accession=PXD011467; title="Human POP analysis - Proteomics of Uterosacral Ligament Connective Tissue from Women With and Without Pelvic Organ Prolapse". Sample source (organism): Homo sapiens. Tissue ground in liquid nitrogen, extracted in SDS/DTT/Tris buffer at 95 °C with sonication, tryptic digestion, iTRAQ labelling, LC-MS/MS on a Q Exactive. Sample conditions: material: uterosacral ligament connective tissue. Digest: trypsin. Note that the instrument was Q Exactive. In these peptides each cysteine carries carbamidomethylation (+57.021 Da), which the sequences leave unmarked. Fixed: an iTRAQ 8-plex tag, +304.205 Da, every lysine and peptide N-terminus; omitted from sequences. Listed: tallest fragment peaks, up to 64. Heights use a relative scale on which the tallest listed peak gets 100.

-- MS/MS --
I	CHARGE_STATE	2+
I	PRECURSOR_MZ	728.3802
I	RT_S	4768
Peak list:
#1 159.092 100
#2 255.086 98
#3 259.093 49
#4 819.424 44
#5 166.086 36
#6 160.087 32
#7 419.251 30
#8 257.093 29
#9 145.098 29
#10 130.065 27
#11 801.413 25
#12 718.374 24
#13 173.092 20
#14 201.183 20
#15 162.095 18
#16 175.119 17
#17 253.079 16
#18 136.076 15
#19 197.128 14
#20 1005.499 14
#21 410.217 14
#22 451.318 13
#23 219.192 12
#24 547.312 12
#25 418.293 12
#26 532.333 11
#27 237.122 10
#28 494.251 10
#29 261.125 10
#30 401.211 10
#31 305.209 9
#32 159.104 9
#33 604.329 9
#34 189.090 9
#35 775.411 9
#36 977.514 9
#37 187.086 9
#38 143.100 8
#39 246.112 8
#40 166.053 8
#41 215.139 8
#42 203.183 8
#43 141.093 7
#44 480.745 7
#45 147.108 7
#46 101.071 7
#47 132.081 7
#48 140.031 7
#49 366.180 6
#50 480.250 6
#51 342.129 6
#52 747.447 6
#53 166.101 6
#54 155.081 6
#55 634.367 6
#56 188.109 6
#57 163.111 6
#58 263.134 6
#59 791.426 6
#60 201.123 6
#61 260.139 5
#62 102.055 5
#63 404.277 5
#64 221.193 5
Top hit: NQGNTWLTAF (confidence 0.99)
Mods: only the fixed ones
Monoisotopic mass: 1454.7461 Da
Precursor mass error: -0.2 ppm
Cleavages seen: 8 of 9
Measured neutral mass: 1454.746 Da
Peak annotations: immonium W at 159.092, b5 at 819.424, y1 at 166.086, b1 at 419.251, b5-H2O at 801.413, b4 at 718.374, b6 at 1005.499, b2 at 547.312, y2 at 237.122, whole tag at 305.209, b3 at 604.329, immonium Q at 101.071, a5 at 791.426